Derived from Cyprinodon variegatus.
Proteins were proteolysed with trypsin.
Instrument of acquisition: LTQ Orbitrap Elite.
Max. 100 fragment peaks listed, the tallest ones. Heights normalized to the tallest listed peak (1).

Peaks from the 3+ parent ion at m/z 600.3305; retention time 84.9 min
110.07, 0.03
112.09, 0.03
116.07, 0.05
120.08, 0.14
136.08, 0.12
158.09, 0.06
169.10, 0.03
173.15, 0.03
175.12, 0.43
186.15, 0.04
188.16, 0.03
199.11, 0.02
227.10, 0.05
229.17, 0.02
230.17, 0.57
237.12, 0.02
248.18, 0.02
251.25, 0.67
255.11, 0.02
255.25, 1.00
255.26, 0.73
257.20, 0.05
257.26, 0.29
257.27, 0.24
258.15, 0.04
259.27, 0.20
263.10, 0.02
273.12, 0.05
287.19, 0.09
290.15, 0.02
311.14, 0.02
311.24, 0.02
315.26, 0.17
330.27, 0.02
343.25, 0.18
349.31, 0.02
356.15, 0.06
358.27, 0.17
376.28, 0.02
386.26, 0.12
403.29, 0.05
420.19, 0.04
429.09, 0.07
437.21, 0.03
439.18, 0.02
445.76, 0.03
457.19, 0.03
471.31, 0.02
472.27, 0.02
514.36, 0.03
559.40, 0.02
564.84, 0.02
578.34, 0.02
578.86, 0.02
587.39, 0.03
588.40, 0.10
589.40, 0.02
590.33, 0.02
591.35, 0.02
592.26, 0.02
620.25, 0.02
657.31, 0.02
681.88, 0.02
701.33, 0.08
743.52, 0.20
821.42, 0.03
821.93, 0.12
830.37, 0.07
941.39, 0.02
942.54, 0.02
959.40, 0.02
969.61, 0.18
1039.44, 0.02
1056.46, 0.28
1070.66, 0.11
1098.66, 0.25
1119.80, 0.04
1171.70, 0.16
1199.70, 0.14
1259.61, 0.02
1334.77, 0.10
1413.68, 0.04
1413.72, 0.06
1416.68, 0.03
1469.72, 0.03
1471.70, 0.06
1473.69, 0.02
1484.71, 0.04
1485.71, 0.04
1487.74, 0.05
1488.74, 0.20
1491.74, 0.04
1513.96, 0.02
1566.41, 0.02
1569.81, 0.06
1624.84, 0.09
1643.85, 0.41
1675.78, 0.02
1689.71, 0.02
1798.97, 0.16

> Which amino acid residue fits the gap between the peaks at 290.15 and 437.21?
Gap of 147.06 observed, consistent with residue mass 147.07 for phenylalanine (F).

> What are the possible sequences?
[TMT6plex]-GVK[TMT6plex]PEETYFDR
P(correct): 99%

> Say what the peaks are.
y1 at 175.12; y2 at 290.15; y3 at 437.21; y5 at 701.33; y6 at 830.37; y7 at 959.40; y8 at 1056.46; y9 at 1413.72; b1 at 287.19; b2 at 386.26; b3 at 743.52; b5 at 969.61; b6 at 1098.66; b7 at 1199.70; b8 2+ at 681.88; b10 at 1624.84; y1-NH3 at 158.09; y2-NH3 at 273.12; y3-NH3 at 420.19; y7-H2O at 941.39; y8-NH3 at 1039.44; b7-H2O 2+ at 591.35; a2 at 358.27; a6 at 1070.66; a7 at 1171.70; precursor at 1798.97; int PEE at 356.15; int PEET at 457.19; int PEETY at 620.25; imm. R-NH3 at 112.09; imm. F at 120.08; imm. Y at 136.08; whole tag at 230.17

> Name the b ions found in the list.
b1, b2, b3, b5, b6, b7, b8 and b10.